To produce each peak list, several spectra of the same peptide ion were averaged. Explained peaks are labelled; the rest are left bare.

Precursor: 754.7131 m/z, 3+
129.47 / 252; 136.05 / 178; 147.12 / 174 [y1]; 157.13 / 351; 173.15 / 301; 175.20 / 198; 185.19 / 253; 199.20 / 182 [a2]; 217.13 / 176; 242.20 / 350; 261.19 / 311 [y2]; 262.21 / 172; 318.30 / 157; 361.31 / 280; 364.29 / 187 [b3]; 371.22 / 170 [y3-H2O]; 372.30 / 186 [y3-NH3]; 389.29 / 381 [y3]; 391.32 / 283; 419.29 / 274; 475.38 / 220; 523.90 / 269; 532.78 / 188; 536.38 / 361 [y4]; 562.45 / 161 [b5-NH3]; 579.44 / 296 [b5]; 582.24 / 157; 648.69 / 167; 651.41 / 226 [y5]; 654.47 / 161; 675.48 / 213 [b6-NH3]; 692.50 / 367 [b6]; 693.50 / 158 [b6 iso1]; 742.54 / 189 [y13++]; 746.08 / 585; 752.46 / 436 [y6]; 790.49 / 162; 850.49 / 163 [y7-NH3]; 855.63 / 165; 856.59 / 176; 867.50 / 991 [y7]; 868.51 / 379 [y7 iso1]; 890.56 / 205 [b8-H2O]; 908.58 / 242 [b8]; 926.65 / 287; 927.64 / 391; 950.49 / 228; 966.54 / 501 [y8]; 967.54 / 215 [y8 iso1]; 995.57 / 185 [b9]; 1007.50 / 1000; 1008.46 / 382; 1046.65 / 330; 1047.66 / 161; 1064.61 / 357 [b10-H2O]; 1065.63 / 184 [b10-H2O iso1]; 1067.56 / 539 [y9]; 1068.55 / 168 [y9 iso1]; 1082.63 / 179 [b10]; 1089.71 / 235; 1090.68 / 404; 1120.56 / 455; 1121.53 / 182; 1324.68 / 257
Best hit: LIHSQISESSLTVDTDFQNK
Certainty: firm, 99%
Other candidates: -
Modified residues: none
Bonds covered: 16 of 19
Order not fixed by the main ion series: L1-H3, S4-Q5

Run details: Sample: Zea mays. Frag. method: HCD. The fragment scans are low resolution (about ±0.5 m/z).